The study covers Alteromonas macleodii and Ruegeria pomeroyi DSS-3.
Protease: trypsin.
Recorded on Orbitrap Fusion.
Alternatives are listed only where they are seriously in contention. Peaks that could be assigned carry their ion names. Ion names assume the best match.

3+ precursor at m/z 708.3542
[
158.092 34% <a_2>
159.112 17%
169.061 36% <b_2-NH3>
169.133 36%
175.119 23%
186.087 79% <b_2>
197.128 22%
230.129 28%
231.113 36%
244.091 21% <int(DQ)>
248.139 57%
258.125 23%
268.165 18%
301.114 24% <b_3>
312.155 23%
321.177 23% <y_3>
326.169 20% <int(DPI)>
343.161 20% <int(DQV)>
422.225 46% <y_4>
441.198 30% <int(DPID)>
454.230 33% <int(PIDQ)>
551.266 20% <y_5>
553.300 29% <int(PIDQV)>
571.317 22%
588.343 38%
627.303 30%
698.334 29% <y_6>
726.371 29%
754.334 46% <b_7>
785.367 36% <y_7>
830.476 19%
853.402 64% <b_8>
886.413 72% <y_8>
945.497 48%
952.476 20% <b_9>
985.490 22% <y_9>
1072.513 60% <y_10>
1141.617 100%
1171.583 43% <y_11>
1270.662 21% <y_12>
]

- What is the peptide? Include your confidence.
  NADPIDQVVVSVTSFETSSK
Est. probability: 0.99
Close rivals: nothing close

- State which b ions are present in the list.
  b2, b3, b7, b8 and b9.

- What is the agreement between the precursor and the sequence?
  Calc. m/z 708.3549, error -1.0 ppm.

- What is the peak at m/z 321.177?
  For m/z 321.177, the assignment is y_3: the last 3 residues (SSK), charge 1+.